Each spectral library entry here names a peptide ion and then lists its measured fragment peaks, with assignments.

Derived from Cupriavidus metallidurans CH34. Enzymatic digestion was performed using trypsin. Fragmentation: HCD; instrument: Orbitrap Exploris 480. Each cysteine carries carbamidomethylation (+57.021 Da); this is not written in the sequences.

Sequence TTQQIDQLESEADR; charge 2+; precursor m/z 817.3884
157.097	6	?
175.120	37	y1
185.091	24	b2-H2O
203.103	10	b2
212.103	5	TQ-H2O internal
230.113	7	TQ internal
239.114	14	?
240.097	21	?
257.124	31	QQ internal
290.146	5	y2
313.150	20	b3-H2O
331.163	7	b3
348.187	10	?
353.182	6	?
357.177	7	QID internal
358.171	7	TQQ internal
361.184	11	y3
459.218	18	b4
467.223	6	?
468.210	8	?
490.225	6	y4
577.254	30	y5
706.299	38	y6
707.318	22	?
707.835	14	?
764.876	7	?
819.386	29	y7
929.437	6	y8-H2O
930.417	15	y8-NH3
947.446	36	y8
991.462	12	?
1045.449	6	y9-NH3
1062.469	100	y9
1175.554	55	y10
1285.605	6	y11-H2O
1286.575	14	y11-NH3
1288.564	6	?
1303.615	32	y11
1414.654	10	y12-NH3
1432.691	6	?
Reliability: 0.99

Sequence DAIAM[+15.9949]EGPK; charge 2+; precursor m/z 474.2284
99.055	10	?
102.055	9	imm. E
104.053	10	imm. M
110.071	27	?
129.102	46	y1-H2O
130.223	11	?
141.066	21	?
147.113	17	y1
157.134	18	?
159.076	92	a2
175.119	12	?
186.123	10	?
187.072	40	b2
244.166	27	y2
300.156	16	b3
301.188	36	y3
510.937	9	?
513.270	26	y5-CH4SO
577.265	23	y5
584.301	100	y6-CH4SO
648.298	78	y6
697.391	36	y7-CH4SO
702.272	9	?
761.383	15	y7
763.853	10	?
Reliability: 0.99

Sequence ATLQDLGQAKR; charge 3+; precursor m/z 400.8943
129.103	36	?
131.118	31	?
141.066	19	?
141.102	15	?
145.097	38	a2
157.061	25	?
157.133	14	?
173.092	23	b2
175.119	76	y1
185.055	22	?
187.143	54	?
201.124	31	?
214.119	13	?
227.103	13	?
230.077	88	?
242.150	13	LQ internal
244.095	14	?
261.126	17	?
280.168	14	y5^2
284.125	26	?
331.208	27	?
336.709	24	y6^2
374.252	30	y3
375.236	83	?
383.196	24	?
444.293	29	?
449.248	33	y8-H2O^2
449.742	72	y8-NH3^2
474.303	100	?
489.307	13	?
514.793	16	y9^2
542.305	16	y5-NH3
559.325	88	y5
570.313	13	?
573.372	53	?
660.364	15	?
672.418	44	y6
704.362	19	?
787.437	57	y7
915.499	18	y8
Reliability: 0.99

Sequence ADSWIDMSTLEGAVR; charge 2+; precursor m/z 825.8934
159.077	4	a2
159.092	69	imm. W
175.119	21	y1
185.165	4	?
187.069	8	b2
187.088	5	?
201.123	6	?
211.144	4	?
212.104	6	?
228.113	9	?
246.124	16	SW-CO internal
272.176	8	?
274.121	17	SW internal
371.134	6	DSW-H2O internal
389.143	4	DSW internal
402.246	20	y4
414.177	20	?
415.186	6	?
432.187	17	a4
442.171	15	b4-H2O
460.182	8	b4
502.229	4	DSWI internal
528.257	4	?
531.291	11	y5
543.239	4	?
586.271	3	?
614.268	17	?
644.376	8	y6
685.338	10	?
713.335	16	?
727.366	5	?
745.422	16	y7
798.425	5	?
832.453	40	y8
963.492	36	y9
1060.508	6	y10-H2O
1078.520	100	y10
1191.605	45	y11
1193.592	9	?
1255.714	4	?
Reliability: 0.99

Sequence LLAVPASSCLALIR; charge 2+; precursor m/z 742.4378
159.077	6	AS internal
169.097	10	PA internal
171.113	12	AV internal
175.119	18	y1
183.150	12	?
185.129	5	LA internal
187.071	5	?
197.129	5	VP internal
199.180	25	a2
200.139	6	?
201.123	7	?
211.144	7	?
227.175	53	b2
228.135	6	?
251.150	6	?
256.166	6	?
268.167	6	AVP internal
270.110	6	?
272.171	5	?
285.156	5	?
298.212	57	b3
369.177	6	?
468.249	7	?
544.302	8	y10^2
758.375	5	?
830.446	6	?
831.454	6	?
832.471	8	y7
904.441	6	?
905.493	7	?
919.503	10	y8
968.511	6	?
990.551	7	?
991.537	5	?
1033.500	5	?
1087.591	100	y10
1104.536	11	?
1115.572	6	?
1252.702	8	?
1257.693	7	y12
Reliability: 0.99